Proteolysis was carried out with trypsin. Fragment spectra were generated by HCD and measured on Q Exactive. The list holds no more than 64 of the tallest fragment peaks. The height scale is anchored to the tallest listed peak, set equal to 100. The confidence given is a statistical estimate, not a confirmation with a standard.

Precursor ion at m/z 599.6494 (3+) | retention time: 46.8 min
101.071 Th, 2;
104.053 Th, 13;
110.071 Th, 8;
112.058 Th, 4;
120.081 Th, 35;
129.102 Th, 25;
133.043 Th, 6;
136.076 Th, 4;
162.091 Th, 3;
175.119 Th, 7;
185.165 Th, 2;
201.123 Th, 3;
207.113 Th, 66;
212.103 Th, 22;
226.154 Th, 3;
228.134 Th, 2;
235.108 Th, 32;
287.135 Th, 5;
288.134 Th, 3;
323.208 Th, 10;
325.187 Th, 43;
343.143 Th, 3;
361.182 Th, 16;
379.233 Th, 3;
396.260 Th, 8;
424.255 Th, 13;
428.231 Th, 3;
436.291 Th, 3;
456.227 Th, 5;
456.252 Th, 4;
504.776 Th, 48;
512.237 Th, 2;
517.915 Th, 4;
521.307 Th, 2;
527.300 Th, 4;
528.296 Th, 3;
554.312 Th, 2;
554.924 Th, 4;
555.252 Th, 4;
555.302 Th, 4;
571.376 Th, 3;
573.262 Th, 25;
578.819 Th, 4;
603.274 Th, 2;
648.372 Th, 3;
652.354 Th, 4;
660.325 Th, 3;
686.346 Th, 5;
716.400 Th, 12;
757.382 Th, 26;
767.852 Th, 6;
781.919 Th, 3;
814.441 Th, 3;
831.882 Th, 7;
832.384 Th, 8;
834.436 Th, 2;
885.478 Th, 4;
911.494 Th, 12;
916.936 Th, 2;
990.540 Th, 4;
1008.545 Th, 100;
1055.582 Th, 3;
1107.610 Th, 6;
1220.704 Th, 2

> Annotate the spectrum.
{"imm M": 104.053, "imm F": 120.081, "y1": 175.119, "a2": 207.113, "int PN": 212.103, "int PK": 226.154, "int NL": 228.134, "b2": 235.108, "y5^2+": 287.135, "int PPK": 323.208, "int PNL": 325.187, "int MPN": 343.143, "y3": 361.182, "int PNLV": 424.255, "int PPKI": 436.291, "int MPNL": 456.227, "y8^2+": 456.252, "y9^2+": 504.776, "int PNLVP": 521.307, "y10^2+": 554.312, "y5-18": 555.252, "y5": 573.262, "int PPKIPD": 648.372, "y6": 686.346, "y13^2+": 716.400, "y14^2+": 781.919, "y7": 814.441, "y8": 911.494, "y9-18": 990.540, "y9": 1008.545, "y10": 1107.610, "y11": 1220.704}

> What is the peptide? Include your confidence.
SFMPNLVPPKIPDGER (99%)

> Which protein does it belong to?
Troponin T, cardiac muscle (TNNT2, P45379), residues 79 to 94.

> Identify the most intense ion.
The m/z 1008.545 peak is y9, meaning the last 9 residues (PPKIPDGER), charge 1+.

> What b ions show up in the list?
b2.

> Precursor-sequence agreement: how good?
The m/z calculates to 599.6503, so the error is -1.5 ppm.